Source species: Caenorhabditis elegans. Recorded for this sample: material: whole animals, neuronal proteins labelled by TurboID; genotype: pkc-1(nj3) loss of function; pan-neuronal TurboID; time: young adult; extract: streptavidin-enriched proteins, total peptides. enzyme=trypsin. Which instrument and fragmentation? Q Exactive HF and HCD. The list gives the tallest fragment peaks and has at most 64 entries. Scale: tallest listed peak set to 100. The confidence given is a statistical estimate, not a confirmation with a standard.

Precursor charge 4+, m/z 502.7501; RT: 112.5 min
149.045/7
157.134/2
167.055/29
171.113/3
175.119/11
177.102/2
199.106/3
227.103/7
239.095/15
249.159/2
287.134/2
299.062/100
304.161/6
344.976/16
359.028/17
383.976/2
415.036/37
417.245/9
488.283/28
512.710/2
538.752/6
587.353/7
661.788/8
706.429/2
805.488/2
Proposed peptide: TC(cam)HKFPTGFMDVVAIER
Assignment confidence: fairly confident
Other contenders: none
Modifications: carbamidomethylation on C2
Molecular formula: C89H138N24O25S2
Monoisotopic mass: 2006.9706 Da
Precursor error: +0.3 ppm
Bonds covered: 7 of 16
Neutral mass: 2006.971 Da
Annotation:
175.119: y1
287.134: y2-NH3
304.161: y2
417.245: y3
488.283: y4
538.752: b9++
587.353: y5
661.788: b11++